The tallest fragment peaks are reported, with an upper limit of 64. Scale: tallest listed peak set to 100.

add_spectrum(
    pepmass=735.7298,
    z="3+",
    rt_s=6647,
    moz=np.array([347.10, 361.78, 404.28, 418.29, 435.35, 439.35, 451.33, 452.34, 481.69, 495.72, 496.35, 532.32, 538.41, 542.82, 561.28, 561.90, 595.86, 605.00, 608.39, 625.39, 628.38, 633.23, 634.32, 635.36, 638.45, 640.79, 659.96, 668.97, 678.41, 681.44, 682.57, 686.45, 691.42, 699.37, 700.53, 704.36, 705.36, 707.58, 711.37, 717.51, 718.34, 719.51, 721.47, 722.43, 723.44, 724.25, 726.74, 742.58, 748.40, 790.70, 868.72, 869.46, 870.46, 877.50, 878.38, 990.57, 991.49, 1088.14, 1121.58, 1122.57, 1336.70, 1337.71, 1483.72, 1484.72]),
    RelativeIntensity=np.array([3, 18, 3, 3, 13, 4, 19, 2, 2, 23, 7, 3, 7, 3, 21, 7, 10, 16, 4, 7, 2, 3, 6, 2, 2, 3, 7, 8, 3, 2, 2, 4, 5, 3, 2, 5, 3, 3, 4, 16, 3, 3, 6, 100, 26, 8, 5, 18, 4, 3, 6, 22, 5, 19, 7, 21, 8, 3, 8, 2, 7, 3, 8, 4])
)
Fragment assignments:
361.78: y4 2+
435.35: y5 2+
451.33: y1
452.34: y1 iso1
495.72: b6 2+
532.32: b2
538.41: y2
542.82: y7 2+
561.28: b7 2+
595.86: b8-H2O 2+
605.00: b8 2+
625.39: y3
668.97: b9 2+
704.36: y4-H2O
705.36: y4-H2O iso1
722.43: y4
723.44: y4 iso1
742.58: b10 2+
748.40: b4
869.46: y5
870.46: y5 iso1
877.50: b5
878.38: b5 iso1
990.57: b6
991.49: b6 iso1
1121.58: b7
1122.57: b7 iso1
1336.70: b9
1337.71: b9 iso1
1483.72: b10
1484.72: b10 iso1
Peptide candidates:
1. [TMTpro]-NITDEIMSQFPSSK[TMTpro] [confident, 99%]
PTMs: a TMTpro tag on the N-terminus and a TMTpro tag on K14 | Chemical formula: C84[13C]14H159N19[15N]4O31S | Cleavages seen: 11 of 13 | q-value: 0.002 | Peptide ends: one end was not made by the enzyme | Order not shown by the fragments: N1-I2, T3-D4

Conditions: The sample was sourced from Rattus norvegicus. The sample: strain: Sprague Dawley; material: supraoptic nucleus (neuronal cell bodies); group: treatments mixed within TMT plex: control and 48 h water deprivation; fraction: 13. Proteolytic enzyme: trypsin. Measured on Orbitrap Fusion Lumos (CID). Fragment masses are of low resolution, good to about 0.5 m/z.